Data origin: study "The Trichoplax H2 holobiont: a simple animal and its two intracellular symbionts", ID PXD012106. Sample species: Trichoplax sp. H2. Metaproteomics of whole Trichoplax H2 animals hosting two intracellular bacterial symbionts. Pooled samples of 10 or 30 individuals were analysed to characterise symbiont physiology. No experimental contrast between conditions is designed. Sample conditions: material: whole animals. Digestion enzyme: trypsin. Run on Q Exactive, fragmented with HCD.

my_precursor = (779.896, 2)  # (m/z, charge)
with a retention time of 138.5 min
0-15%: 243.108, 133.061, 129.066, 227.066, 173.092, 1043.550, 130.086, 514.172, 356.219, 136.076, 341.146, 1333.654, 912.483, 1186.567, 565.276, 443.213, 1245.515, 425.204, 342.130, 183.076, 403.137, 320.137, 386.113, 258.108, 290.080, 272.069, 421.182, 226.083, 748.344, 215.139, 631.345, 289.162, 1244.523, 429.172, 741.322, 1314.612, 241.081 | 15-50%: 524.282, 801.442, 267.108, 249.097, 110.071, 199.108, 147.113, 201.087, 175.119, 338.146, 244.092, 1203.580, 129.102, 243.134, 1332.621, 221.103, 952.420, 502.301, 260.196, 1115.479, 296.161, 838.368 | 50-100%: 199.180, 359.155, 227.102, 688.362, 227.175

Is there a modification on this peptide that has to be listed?
Yes, the peptide bears carbamidomethylation on C4.

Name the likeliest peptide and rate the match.
LLEC[+57.0215]NQLGENQIK - very high, 99%

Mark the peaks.
129.10 (y1-H2O); 130.09 (y1-NH3); 147.11 (y1); 199.18 (a2); 227.18 (b2); 260.20 (y2); 356.22 (b3); 403.14 (internal-C[+57.0215]NQ); 429.17 (internal-GENQ); 502.30 (y4); 631.35 (y5); 688.36 (y6); 741.32 (b6-NH3); 801.44 (y7); 912.48 (y8-NH3); 1043.55 (y9); 1186.57 (y10-NH3); 1203.58 (y10); 1314.61 (y11-H2O); 1332.62 (y11)
Looks chimeric with: EALEYNGSEFENR/2 at m/z 779.35, with 175.12 (y1); 201.09 (b2); 289.16 (y2); 443.21 (b4); 565.28 (y4); 838.37 (y7); 1115.48 (y9); 1244.52 (y10)